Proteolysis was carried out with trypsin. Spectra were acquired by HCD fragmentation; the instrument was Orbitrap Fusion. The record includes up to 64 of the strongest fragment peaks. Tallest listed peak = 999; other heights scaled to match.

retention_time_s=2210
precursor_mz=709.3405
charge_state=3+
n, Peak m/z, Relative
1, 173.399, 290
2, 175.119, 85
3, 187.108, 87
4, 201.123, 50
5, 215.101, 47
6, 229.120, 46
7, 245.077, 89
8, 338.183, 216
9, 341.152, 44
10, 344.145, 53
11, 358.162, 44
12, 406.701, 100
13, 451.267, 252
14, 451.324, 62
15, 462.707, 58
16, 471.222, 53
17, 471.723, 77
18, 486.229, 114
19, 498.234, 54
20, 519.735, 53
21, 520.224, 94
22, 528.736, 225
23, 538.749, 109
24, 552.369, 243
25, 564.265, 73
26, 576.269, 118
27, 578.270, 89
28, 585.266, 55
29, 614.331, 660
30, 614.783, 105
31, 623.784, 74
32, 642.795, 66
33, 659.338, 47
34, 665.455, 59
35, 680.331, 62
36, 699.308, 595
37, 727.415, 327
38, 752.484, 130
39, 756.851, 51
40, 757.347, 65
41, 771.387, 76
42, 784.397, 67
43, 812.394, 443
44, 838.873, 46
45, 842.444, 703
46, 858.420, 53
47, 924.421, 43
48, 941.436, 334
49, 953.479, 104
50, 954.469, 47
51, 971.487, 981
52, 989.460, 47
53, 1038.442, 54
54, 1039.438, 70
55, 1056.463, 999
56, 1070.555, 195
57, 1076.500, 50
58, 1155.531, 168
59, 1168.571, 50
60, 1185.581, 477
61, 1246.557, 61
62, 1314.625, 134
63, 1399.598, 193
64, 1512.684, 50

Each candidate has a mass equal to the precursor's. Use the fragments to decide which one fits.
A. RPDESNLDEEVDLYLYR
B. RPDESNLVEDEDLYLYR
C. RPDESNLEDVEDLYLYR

C
Matched fragment ions of the b and y series: 20 for A, 20 for B and 26 for C.

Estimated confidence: 99%
What each peak is: y1 (175.119); int(DV-CO) (187.108); int(VE-CO) (201.123); int(DV) (215.101); int(VE) (229.120); int(DE) (245.077); y2 (338.183); b6-H2O^2 (341.152); int(EDV) (344.145); int(LED) (358.162); b7^2 (406.701); y3 (451.267); b8-NH3^2 (462.707); b8^2 (471.222); b4 (498.234); b9-H2O^2 (519.735); b9-NH3^2 (520.224); b9^2 (528.736); b10^2 (578.270); b5 (585.266); y4 (614.331); b11^2 (642.795); b6 (699.308); y5 (727.415); b13^2 (756.851); b13^2 iso1 (757.347); y12^2 (771.387); a7 (784.397); b7 (812.394); y6 (842.444); b8 (941.436); y7-H2O (953.479); y7-NH3 (954.469); y7 (971.487); b9-H2O (1038.442); b9-NH3 (1039.438); b9 (1056.463); y8 (1070.555); b10 (1155.531); y9 (1185.581); y10 (1314.625); b12 (1399.598); b13 (1512.684)